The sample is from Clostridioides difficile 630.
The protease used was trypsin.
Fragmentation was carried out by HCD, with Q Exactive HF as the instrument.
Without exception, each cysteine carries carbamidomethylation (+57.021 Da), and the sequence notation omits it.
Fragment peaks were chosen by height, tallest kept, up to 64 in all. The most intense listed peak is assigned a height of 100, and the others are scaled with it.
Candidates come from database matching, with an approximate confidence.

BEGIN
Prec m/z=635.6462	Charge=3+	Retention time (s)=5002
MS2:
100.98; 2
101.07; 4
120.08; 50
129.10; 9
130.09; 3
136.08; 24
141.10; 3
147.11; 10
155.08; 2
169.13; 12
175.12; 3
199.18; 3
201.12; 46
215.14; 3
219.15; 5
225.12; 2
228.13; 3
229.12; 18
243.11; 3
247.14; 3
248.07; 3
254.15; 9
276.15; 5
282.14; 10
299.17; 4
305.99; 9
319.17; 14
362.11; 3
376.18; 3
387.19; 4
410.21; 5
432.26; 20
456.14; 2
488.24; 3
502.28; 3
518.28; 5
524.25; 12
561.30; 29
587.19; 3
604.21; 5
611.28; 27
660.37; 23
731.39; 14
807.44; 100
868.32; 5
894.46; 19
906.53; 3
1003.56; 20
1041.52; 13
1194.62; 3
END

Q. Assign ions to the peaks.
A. 175.12 = y1 +R | 319.17 = y3 +GS | 432.26 = y4 +L | 561.30 = y5 +E | 660.37 = y6 +V | 807.44 = y7 +F | 1003.56 = y9 +PV | 502.28 = y9++ | 299.17 = b3 +QAV | 282.14 = b3-NH3 | 410.21 = b4-NH3 | 524.25 = b5-NH3 | 611.28 = b6-NH3 | 101.07 = a1 | 201.12 = internal VE-CO | 219.15 = internal VF-CO | 228.13 = internal VQ | 229.12 = internal VE | 243.11 = internal QN | 247.14 = internal VF | 248.07 = internal SC | 362.11 = internal NSC | 387.19 = internal ELGS | 120.08 = immonium F

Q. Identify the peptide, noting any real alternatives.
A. QAVQNSCNPVFVELGSR (confidence 99%)